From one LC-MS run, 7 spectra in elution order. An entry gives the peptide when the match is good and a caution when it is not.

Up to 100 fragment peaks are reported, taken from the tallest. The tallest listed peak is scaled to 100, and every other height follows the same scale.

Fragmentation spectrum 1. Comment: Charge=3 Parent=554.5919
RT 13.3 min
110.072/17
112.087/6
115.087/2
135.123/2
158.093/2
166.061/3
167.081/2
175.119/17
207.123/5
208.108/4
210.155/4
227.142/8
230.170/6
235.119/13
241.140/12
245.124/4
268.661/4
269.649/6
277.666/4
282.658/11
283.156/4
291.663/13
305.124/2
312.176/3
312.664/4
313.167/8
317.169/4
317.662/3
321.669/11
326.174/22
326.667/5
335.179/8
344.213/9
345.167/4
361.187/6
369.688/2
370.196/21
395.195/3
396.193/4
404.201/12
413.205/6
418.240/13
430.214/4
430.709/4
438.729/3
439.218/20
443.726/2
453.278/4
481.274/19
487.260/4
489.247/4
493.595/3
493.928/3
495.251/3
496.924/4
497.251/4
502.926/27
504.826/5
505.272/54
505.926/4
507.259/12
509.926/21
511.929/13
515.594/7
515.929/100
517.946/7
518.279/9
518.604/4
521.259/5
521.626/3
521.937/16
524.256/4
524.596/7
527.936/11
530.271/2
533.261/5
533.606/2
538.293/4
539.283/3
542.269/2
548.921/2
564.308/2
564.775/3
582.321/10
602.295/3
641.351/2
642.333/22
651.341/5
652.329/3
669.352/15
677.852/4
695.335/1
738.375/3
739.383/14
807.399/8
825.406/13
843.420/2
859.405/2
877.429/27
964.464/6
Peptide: (tmt)-NHTSSS(ph)PHSGVSR
Chance of being right: 75%
Other candidates: (tmt)-NHTSS(ph)SPHSGVSR [20%]; (tmt)-NHTS(ph)SSPHSGVSR [5%]
Same sequence; the site is what is uncertain.
Species: Mus musculus
Explained peaks (top candidate): H immonium = 110.072; R-NH3 immonium = 112.087; y1-NH3+ = 158.093; y1+ = 175.119; internal PH-CO = 207.123; cleaved tag = 230.170; internal PH = 235.119; b2++ = 241.140; y2-NH3+ = 245.124; b3-H2O++ = 282.658; b3++ = 291.663; y6-H2O++ = 312.664; y6++ = 321.669; b4-H2O++ = 326.174; b4-NH3++ = 326.667; b4++ = 335.179; b1+ = 344.213; y7-H2O++ = 361.187; b5-H2O++ = 369.688; y7++ = 370.196; b6-H3PO4++ = 413.205; y4+ = 418.240; a2+ = 453.278; b2+ = 481.274; y5-H2O+ = 487.260; y5+ = 505.272; parent-H3PO4+++ = 521.937; parent-NH3+++ = 548.921; b3-H2O+ = 564.308; b3+ = 582.321; b10-H3PO4++ = 602.295; y6+ = 642.333; b4-H2O+ = 651.341; b4-NH3+ = 652.329; b4+ = 669.352; b12-H3PO4++ = 695.335; b5-H2O+ = 738.375; y7+ = 739.383; b6-H3PO4+ = 825.406

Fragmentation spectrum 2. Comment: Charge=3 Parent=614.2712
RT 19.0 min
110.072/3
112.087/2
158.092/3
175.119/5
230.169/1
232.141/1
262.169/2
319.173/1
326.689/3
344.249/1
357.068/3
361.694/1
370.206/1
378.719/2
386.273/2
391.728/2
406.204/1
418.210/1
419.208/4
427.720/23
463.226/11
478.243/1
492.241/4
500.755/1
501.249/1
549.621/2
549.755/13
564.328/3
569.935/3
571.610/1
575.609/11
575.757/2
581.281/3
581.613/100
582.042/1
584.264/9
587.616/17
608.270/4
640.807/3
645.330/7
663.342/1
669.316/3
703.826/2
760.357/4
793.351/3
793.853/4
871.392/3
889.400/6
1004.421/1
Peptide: (tmt)-RHESDEDS(ph)LGSSGR
Chance of being right: 99%
Error: -1.8 ppm
Share of listed intensity explained: 76%
Species: Mus musculus
Explained peaks: H immonium = 110.072; R-NH3 immonium = 112.087; y1-NH3+ = 158.092; y1+ = 175.119; cleaved tag = 230.169; y2+ = 232.141; b2++ = 262.169; y3+ = 319.173; b3++ = 326.689; b4-NH3++ = 361.694; b4++ = 370.206; b1+ = 386.273; y4+ = 406.204; b5-NH3++ = 419.208; b5++ = 427.720; y5+ = 463.226; b6++ = 492.241; b7++ = 549.755; parent-H3PO4+++ = 581.613; b8-H3PO4++ = 584.264; parent-H2O+++ = 608.270; b9-H3PO4++ = 640.807; y7-H3PO4+ = 645.330; b10-H3PO4++ = 669.316; y8-H3PO4+ = 760.357; y9-H3PO4+ = 889.400; y10-H3PO4+ = 1004.421

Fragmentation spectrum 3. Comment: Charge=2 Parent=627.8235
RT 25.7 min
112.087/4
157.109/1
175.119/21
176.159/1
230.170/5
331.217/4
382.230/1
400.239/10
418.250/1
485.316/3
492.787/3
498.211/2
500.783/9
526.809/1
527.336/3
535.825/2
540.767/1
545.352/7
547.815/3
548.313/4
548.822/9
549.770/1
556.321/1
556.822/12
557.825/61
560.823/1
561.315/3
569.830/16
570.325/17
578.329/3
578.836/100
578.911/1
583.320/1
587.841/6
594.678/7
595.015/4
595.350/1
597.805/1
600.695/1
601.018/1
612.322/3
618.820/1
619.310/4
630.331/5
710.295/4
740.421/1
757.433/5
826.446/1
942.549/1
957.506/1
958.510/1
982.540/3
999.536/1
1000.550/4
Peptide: (tmt)-TS(ph)PDTLRR
Chance of being right: 90%
Other candidates: (tmt)-T(ph)SPDTLRR [5%]
Same sequence; the site is what is uncertain.
Error: -0.6 ppm
Share of listed intensity explained: 49%
Species: Mus musculus
Explained peaks (top candidate): R-NH3 immonium = 112.087; y1-H2O+ = 157.109; y1+ = 175.119; cleaved tag = 230.170; b1+ = 331.217; b2-H3PO4+ = 400.239; b2+ = 498.211; y4-H2O+ = 527.336; b7++ = 540.767; y4+ = 545.352; parent-H3PO4++ = 578.836; internal PDTLR = 583.320; b4-H3PO4+ = 612.322; parent-H2O++ = 618.820; parent-NH3++ = 619.310; b4+ = 710.295; y6+ = 757.433; b6-H3PO4+ = 826.446; b7-H3PO4+ = 982.540

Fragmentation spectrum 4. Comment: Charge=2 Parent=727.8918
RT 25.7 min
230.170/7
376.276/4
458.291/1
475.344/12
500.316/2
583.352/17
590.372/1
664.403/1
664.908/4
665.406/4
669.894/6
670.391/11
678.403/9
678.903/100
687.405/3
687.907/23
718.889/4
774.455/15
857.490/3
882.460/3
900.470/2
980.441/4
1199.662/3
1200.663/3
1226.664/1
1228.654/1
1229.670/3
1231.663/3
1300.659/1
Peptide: (tmt)-NRT(ph)PSDVK(tmt)
Chance of being right: 98%
Error: -0.4 ppm
Share of listed intensity explained: 69%
Explained peaks: cleaved tag = 230.170; y1+ = 376.276; y2+ = 475.344; b2+ = 500.316; b3-H3PO4+ = 583.352; y3+ = 590.372; parent-H3PO4++ = 678.903; parent-H2O++ = 718.889; y5+ = 774.455; y6-H3PO4+ = 857.490; b6-H3PO4+ = 882.460; b6+ = 980.441

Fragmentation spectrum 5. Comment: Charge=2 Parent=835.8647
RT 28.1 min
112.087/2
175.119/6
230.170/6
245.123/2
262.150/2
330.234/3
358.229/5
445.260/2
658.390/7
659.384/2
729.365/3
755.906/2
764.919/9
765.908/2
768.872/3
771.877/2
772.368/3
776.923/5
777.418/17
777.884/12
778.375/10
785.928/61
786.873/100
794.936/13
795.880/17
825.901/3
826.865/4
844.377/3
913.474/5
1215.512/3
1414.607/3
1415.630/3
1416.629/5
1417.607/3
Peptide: (tmt)-QSSGAS(ph)SSSFSSSR
Chance of being right: 55%
Other candidates: (tmt)-QSS(ph)GASSSSFSSSR [30%]
Same sequence; the site is what is uncertain.
Species: Mus musculus
Explained peaks (top candidate): R-NH3 immonium = 112.087; y1+ = 175.119; cleaved tag = 230.170; y2-NH3+ = 245.123; y2+ = 262.150; a1+ = 330.234; b1+ = 358.229; b2+ = 445.260; b6-H3PO4+ = 729.365; parent-H3PO4++ = 786.873; parent-H2O++ = 826.865; y8+ = 844.377; y13-H3PO4+ = 1215.512

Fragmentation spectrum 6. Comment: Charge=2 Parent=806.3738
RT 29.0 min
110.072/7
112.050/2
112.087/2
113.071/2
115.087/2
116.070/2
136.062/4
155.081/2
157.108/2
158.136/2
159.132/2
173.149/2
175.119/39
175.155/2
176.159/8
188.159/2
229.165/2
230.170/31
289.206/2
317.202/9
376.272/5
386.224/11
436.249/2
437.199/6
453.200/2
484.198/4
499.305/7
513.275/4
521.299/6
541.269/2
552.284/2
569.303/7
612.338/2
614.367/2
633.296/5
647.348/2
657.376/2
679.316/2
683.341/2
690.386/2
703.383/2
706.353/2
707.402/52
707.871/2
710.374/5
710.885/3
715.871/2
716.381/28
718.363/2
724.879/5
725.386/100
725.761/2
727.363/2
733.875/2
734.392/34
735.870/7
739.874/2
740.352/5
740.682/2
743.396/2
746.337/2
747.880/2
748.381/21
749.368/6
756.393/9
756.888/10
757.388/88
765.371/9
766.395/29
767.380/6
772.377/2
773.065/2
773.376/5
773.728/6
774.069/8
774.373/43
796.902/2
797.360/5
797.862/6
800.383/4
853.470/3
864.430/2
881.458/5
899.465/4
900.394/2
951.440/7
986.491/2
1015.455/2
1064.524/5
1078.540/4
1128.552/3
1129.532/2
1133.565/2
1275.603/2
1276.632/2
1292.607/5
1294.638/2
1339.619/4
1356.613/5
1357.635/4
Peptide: (tmt)-SS(ph)LSASHPM(ox)VDR
Chance of being right: 90%
Other candidates: (tmt)-S(ph)SLSASHPM(ox)VDR [5%]
Same sequence; the site is what is uncertain.
Error: +0.2 ppm
Share of listed intensity explained: 36%
Species: Mus musculus
Explained peaks (top candidate): H immonium = 110.072; R-NH3 immonium = 112.087; y1-H2O+ = 157.108; y1+ = 175.119; cleaved tag = 230.170; a1+ = 289.206; b1+ = 317.202; b2-H3PO4+ = 386.224; b2+ = 484.198; b3-H3PO4+ = 499.305; y5-CH4SO+ = 569.303; y5+ = 633.296; b5-H3PO4+ = 657.376; parent-H3PO4++ = 757.388; parent-CH4SO++ = 774.373; parent-H2O++ = 797.360; parent-NH3++ = 797.862; y8-CH4SO+ = 864.430; b7-H3PO4+ = 881.458; y9+ = 1015.455; y10+ = 1128.552

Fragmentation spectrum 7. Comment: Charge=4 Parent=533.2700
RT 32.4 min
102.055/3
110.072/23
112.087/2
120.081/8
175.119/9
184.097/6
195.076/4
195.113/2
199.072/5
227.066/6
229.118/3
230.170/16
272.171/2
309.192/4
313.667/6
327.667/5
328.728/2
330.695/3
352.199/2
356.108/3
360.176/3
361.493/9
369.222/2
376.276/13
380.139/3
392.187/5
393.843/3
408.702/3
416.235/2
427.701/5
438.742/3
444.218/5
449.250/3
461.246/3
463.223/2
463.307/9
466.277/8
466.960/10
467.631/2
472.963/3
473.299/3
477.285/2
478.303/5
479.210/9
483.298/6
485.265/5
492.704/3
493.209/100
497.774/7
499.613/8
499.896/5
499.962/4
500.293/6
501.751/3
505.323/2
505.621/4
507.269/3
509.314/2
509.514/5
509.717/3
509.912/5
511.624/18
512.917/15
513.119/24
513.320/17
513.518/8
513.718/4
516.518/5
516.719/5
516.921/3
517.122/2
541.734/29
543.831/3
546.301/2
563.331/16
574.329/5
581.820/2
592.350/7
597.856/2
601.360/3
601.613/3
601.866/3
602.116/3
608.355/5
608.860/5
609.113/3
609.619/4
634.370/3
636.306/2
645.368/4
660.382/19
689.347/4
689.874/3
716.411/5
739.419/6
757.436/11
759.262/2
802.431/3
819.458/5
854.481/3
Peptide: (tmt)-RS(ph)PS(ph)PAPPPPPPPPPPR
Chance of being right: 99%
Error: +3.8 ppm
Share of listed intensity explained: 36%
Species: Mus musculus
Explained peaks: R-NH3 immonium = 112.087; y1+ = 175.119; cleaved tag = 230.170; y2+ = 272.171; y6++ = 330.695; y3-NH3+ = 352.199; b4-H3PO4++ = 360.176; y3+ = 369.222; b5-H3PO4++ = 408.702; b6-H3PO4++ = 444.218; y4-NH3+ = 449.250; y4+ = 466.277; b6++ = 493.209; b7++ = 541.734; y5-NH3+ = 546.301; y5+ = 563.331; y6+ = 660.382; y7+ = 757.436; y8+ = 854.481

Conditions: Sample species: Mus musculus. Conditions of this sample: material: liver; extract: phosphopeptides (IMAC enrichment). The proteins underwent trypsin digestion. Acquisition details: instrument Q Exactive Plus, fragmentation HCD.